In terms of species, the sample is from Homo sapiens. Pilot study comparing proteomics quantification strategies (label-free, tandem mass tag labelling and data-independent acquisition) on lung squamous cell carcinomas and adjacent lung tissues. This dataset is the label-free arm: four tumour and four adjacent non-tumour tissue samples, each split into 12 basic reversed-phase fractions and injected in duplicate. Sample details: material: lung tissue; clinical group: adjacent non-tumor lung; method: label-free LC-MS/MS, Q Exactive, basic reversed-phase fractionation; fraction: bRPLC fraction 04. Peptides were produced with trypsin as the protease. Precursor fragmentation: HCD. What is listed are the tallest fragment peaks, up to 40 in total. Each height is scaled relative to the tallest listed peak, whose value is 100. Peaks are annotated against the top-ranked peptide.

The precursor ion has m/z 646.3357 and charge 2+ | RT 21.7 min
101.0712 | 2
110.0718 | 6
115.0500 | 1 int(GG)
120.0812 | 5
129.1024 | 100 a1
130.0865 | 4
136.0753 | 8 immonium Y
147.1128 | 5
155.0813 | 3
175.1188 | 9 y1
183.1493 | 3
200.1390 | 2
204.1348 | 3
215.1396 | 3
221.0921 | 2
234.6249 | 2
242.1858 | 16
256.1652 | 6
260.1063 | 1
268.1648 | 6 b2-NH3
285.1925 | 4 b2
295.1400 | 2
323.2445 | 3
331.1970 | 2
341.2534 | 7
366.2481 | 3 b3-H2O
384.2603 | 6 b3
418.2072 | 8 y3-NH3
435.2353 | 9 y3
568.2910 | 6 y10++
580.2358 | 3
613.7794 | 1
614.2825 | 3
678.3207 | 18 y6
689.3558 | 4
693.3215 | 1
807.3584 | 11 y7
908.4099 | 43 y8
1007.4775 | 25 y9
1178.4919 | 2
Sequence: (+43.01)-LKVTEGGEPYR, probability 99%
Chemical formula: C56H90N16O19; Calculated mass: 1290.6568 Da; Bonds covered: 7 of 10; Source protein: Neutral alpha-glucosidase AB (GANAB, Q14697); Species: Homo sapiens; Order not fixed by the main ion series: G6-E8, P9-Y10